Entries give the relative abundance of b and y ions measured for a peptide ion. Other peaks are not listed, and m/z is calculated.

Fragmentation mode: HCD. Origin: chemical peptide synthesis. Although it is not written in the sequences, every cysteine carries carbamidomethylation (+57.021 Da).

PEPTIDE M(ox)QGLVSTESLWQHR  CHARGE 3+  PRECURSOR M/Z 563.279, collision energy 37
175.1190  41 = y1
276.1013  25 = b2
312.1779  33 = y2
313.6615  10 = y4(2+)
333.1227  22 = b3
370.2036  5 = y5(2+)
413.7196  7 = y6(2+)
440.2365  50 = y3
446.2068  22 = b4
478.2408  4 = y7(2+)
528.7647  6 = y8(2+)
545.2752  10 = b5
572.2807  16 = y9(2+)
621.8149  5 = y10(2+)
626.3157  100 = y4
632.3073  2 = b6
706.8677  1 = y12(2+)
733.3549  1 = b7
739.3998  27 = y5
826.4318  51 = y6
955.4744  20 = y7
1056.5221  12 = y8
1143.5542  26 = y9
1242.6226  5 = y10

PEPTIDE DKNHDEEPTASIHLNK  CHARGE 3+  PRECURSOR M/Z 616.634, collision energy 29
147.1128  18 = y1
244.1292  12 = b2
256.1530  3 = y4(2+)
261.1557  30 = y2
305.6326  4 = b5(2+)
312.6950  3 = y5(2+)
356.2110  8 = y6(2+)
358.1721  3 = b3
370.1539  9 = b6(2+)
374.2398  22 = y3
391.7296  7 = y7(2+)
434.6752  47 = b7(2+)
442.2534  3 = y8(2+)
483.2016  47 = b8(2+)
490.7798  100 = y9(2+)
495.2310  13 = b4
511.2987  39 = y4
533.7255  32 = b9(2+)
569.2440  21 = b10(2+)
610.2579  25 = b5
612.7600  9 = b11(2+)
624.3828  21 = y5
669.3021  2 = b12(2+)
711.4148  58 = y6
737.8315  17 = b13(2+)
739.3005  15 = b6
745.8654  15 = y13(2+)
782.4519  72 = y7
794.3735  13 = b14(2+)
802.8868  12 = y14(2+)
868.3431  76 = b7
883.4996  39 = y8
980.5524  42 = y9
1337.5968  3 = b12

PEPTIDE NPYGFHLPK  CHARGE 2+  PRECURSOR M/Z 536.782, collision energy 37
147.1128  25 = y1
212.1030  7 = b2
244.1656  100 = y2
349.7029  2 = y6(2+)
357.2496  18 = y3
375.1663  7 = b3
431.2345  5 = y7(2+)
432.1878  2 = b4
479.7609  19 = y8(2+)
494.3085  7 = y4
579.2562  1 = b5
641.3770  6 = y5
698.3984  43 = y6
716.3151  8 = b6
829.3992  2 = b7
861.4617  25 = y7
958.5145  5 = y8

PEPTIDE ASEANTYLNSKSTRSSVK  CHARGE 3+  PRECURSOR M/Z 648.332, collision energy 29
147.1128  6 = y1
159.0764  27 = b2
246.1812  1 = y2
288.1190  18 = b3
359.1561  9 = b4
473.1991  2 = b5
490.2802  3 = y9(2+)
547.3016  10 = y10(2+)
603.8437  18 = y11(2+)
685.3754  34 = y12(2+)
735.8992  39 = y13(2+)
764.4261  7 = y7
792.9207  81 = y14(2+)
828.4392  100 = y15(2+)
892.5211  2 = y8
892.9605  64 = y16(2+)
898.9423  2 = b17(2+)
936.4765  21 = y17(2+)
979.5531  3 = y9
1093.5961  4 = y10
1206.6801  3 = y11
1369.7434  1 = y12

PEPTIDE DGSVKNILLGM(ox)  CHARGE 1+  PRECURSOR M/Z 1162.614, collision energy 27
260.0877  6 = b3
336.1588  5 = y3
359.1561  10 = b4
449.2428  4 = y4
487.2511  16 = b5
601.2940  31 = b6
676.3698  12 = y6
714.3781  89 = b7
804.4648  15 = y7
827.4622  85 = b8
940.5462  100 = b9
997.5677  31 = b10
1047.5867  18 = y10

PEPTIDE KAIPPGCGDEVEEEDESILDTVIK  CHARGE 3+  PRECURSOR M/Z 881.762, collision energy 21
147.1128  25 = y1
260.1969  14 = y2
313.2234  100 = b3
359.2653  9 = y3
460.3130  15 = y4
513.2397  5 = b10(2+)
562.7739  11 = b11(2+)
575.3399  26 = y5
627.2952  22 = b12(2+)
688.4240  58 = y6
691.8165  26 = b13(2+)
695.8510  5 = y12(2+)
756.3378  33 = b14(2+)
760.3723  7 = y13(2+)
801.5081  21 = y7
813.8513  10 = b15(2+)
878.3726  36 = b16(2+)
888.5400  48 = y8
921.8885  18 = b17(2+)
978.4306  16 = b18(2+)
1017.5826  14 = y9
1025.4720  9 = b10
1034.9727  16 = b19(2+)
1117.5045  7 = y20(2+)
1124.5405  22 = b11
1132.6096  30 = y10
1166.0309  61 = y21(2+)
1192.5441  7 = b22(2+)
1222.5729  7 = y22(2+)
1249.0862  8 = b23(2+)
1253.5830  16 = b12
1261.6522  19 = y11
1382.6256  5 = b13
1390.6948  8 = y12
1519.7374  6 = y13

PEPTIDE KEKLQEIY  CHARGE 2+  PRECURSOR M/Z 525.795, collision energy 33
182.0812  87 = y1
258.1448  9 = b2
295.1652  30 = y2
378.7162  37 = b6(2+)
386.2398  11 = b3
435.2582  35 = b7(2+)
499.3239  10 = b4
627.3824  22 = b5
756.4250  100 = b6
793.4454  10 = y6
869.5091  36 = b7
922.4880  11 = y7

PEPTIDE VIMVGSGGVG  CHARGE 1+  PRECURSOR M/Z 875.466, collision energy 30
175.1077  4 = y2
213.1598  91 = b2
232.1292  2 = y3
289.1506  5 = y4
344.2002  100 = b3
376.1827  7 = y5
433.2041  20 = y6
443.2686  15 = b4
500.2901  10 = b5
532.2725  27 = y7
644.3436  4 = b7
663.3130  11 = y8
701.3651  25 = b8
800.4335  5 = b9